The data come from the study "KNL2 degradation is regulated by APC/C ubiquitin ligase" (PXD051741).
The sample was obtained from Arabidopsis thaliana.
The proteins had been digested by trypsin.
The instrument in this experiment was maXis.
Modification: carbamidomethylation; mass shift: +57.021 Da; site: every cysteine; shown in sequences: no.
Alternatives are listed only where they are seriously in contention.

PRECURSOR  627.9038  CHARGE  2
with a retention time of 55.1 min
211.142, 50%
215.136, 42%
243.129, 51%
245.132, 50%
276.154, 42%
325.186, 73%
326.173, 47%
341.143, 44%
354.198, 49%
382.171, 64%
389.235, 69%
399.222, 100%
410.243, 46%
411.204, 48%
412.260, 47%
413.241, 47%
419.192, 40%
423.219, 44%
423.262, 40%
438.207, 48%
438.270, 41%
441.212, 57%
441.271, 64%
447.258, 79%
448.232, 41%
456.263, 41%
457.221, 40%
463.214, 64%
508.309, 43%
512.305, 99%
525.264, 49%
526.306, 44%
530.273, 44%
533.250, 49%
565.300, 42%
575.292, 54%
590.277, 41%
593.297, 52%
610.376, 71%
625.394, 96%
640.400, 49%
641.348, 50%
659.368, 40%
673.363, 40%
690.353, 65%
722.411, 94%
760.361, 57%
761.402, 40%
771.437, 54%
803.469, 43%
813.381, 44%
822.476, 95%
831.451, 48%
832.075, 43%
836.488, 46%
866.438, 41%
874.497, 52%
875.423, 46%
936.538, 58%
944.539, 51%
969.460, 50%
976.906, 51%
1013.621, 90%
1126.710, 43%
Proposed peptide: KIADVLLLLEK (probable)
Modified residues: none
Molecular formula: C59H107N13O16
Calculated monoisotopic mass: 1253.7959 Da
Cleavages seen: 5 of 10
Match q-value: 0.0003
Measured neutral mass: 1253.793 Da
Order not fixed by the main ion series: A3-L6, E10-K11
Peak identities:
211.142, 50% none
215.136, 42% none
243.129, 51% none
245.132, 50% none
276.154, 42% y2
325.186, 73% none
326.173, 47% none
341.143, 44% none
354.198, 49% none
382.171, 64% none
389.235, 69% y3
399.222, 100% none
410.243, 46% b4-H2O
411.204, 48% none
412.260, 47% none
413.241, 47% none
419.192, 40% none
423.219, 44% none
423.262, 40% none
438.207, 48% none
438.270, 41% none
441.212, 57% none
441.271, 64% none
447.258, 79% none
448.232, 41% none
456.263, 41% none
457.221, 40% none
463.214, 64% none
508.309, 43% none
512.305, 99% none
525.264, 49% none
526.306, 44% none
530.273, 44% none
533.250, 49% none
565.300, 42% none
575.292, 54% none
590.277, 41% none
593.297, 52% none
610.376, 71% none
625.394, 96% none
640.400, 49% b6
641.348, 50% none
659.368, 40% none
673.363, 40% none
690.353, 65% none
722.411, 94% none
760.361, 57% none
761.402, 40% none
771.437, 54% none
803.469, 43% none
813.381, 44% none
822.476, 95% none
831.451, 48% none
832.075, 43% none
836.488, 46% none
866.438, 41% none
874.497, 52% none
875.423, 46% none
936.538, 58% none
944.539, 51% none
969.460, 50% none
976.906, 51% none
1013.621, 90% y9
1126.710, 43% y10